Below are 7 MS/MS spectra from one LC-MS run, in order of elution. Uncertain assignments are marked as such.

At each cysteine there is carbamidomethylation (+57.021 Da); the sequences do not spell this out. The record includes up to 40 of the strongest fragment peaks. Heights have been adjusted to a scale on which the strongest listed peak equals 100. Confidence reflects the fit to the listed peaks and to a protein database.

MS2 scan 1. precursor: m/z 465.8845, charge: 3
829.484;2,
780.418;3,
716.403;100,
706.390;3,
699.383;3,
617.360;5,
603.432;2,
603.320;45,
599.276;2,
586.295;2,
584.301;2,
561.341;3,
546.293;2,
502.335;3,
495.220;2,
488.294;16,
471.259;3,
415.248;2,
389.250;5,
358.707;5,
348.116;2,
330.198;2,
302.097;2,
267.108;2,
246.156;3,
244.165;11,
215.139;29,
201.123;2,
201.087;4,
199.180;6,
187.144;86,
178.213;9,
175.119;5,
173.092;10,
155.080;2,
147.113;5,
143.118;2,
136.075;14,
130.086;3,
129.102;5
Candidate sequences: {"AEDGENYDIK[GG]K": "probable"}
Mass error: +0.2 ppm
Precursor neutral mass: 1394.632 Da
What each peak is: 147.113 is y1, 389.250 is y2, 502.335 is y3, 617.360 is y4, 780.418 is y5, 201.087 is b2, 129.102 is y1-H2O, 130.086 is y1-NH3, 173.092 is a2, 136.075 is imm Y

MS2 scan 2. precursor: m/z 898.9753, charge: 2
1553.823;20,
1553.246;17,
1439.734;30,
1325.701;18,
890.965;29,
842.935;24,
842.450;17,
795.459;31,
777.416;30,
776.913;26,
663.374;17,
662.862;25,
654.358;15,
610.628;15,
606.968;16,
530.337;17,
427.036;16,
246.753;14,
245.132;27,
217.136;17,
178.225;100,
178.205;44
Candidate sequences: {"IMLDSSNLQHQK[GG]IR": "probable"}
Mass error: -0.1 ppm
Precursor neutral mass: 1795.936 Da
What each peak is: 530.337 is y3, 795.459 is y5, 662.862 is y10^2+, 1439.734 is y11, 776.913 is y12^2+, 245.132 is b2, 217.136 is a2, 777.416 is y12^2+ M+1

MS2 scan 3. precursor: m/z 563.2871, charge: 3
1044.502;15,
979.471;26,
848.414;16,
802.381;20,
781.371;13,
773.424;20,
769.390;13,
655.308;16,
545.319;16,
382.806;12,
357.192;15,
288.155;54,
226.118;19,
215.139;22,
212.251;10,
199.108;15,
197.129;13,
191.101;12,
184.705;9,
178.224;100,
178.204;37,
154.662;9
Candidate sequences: {"GGK[GG]PEPPAMPQPVPTA": "probable"}
Mass error: -0.3 ppm
Precursor neutral mass: 1686.839 Da
What each peak is: 191.101 is y2, 288.155 is y3, 357.192 is b3, 848.414 is b8, 979.471 is b9

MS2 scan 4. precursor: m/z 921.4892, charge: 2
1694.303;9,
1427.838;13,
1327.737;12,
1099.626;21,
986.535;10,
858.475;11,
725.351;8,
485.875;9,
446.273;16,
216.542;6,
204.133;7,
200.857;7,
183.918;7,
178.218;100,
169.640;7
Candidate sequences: {"EGDLTNLLQNQAVK[GG]GK": "probable"}
Mass error: -0.2 ppm
Precursor neutral mass: 1840.964 Da
What each peak is: 204.133 is y2, 446.273 is y3, 858.475 is y7, 986.535 is y8, 1099.626 is y9, 725.351 is b7-H2O

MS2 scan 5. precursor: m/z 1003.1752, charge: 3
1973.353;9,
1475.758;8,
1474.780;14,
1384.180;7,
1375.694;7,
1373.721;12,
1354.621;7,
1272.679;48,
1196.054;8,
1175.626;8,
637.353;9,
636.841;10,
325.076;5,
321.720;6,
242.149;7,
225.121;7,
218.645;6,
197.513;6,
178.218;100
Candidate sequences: {"LQSLDTSFLEQGDVTTPTSEQVEK[GG]LK": "possible"}
Precursor neutral mass: 3006.504 Da
What each peak is: 1175.626 is y9, 1272.679 is y10, 636.841 is y10^2+, 1373.721 is y11, 1474.780 is y12, 242.149 is b2, 225.121 is b2-NH3

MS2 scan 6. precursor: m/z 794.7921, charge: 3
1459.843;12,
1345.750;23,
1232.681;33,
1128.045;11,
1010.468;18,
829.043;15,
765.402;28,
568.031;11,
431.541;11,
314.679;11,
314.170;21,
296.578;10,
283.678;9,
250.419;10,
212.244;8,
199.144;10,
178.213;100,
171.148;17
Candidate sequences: {"VVDLLNQAALITNDSK[GG]ITVLK": "possible"}
Precursor neutral mass: 2381.354 Da
What each peak is: 1232.681 is y10, 1345.750 is y11, 199.144 is b2, 314.170 is b3, 765.402 is b7-NH3, 171.148 is a2

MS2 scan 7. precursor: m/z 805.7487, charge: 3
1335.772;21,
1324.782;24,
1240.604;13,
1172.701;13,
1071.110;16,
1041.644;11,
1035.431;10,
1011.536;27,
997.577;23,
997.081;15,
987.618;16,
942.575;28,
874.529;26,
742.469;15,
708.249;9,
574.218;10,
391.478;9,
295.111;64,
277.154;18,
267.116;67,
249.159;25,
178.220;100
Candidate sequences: {"MYVPMTEDIYNAISAKTLK[GG]L": "possible", "MYVPMTEDIYNAISAK[GG]TLKL": "unlikely"}
The peaks do not settle the modification site.
Precursor neutral mass: 2414.224 Da
What each peak is (top candidate): 874.529 is y7, 987.618 is y8, 1172.701 is y10, 1335.772 is y11, 1011.536 is y17^2+, 295.111 is b2, 1041.644 is y9-NH3, 267.116 is a2, 249.159 is internal IY-CO, 277.154 is internal IY, 574.218 is internal PMTED

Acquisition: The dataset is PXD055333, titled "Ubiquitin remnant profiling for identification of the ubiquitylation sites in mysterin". Taxon: Homo sapiens. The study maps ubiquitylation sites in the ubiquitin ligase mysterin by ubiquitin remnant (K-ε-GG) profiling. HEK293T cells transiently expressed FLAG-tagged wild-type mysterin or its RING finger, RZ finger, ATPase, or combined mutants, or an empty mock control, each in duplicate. The sample: strain: HEK293T; material: cells; genotype: mysterin RING finger mutant (H4014N) overexpression; extract: K-ε-GG ubiquitin remnant peptide enrichment. Digestion: trypsin. Precursors were fragmented using HCD; instrument: Orbitrap Fusion Lumos.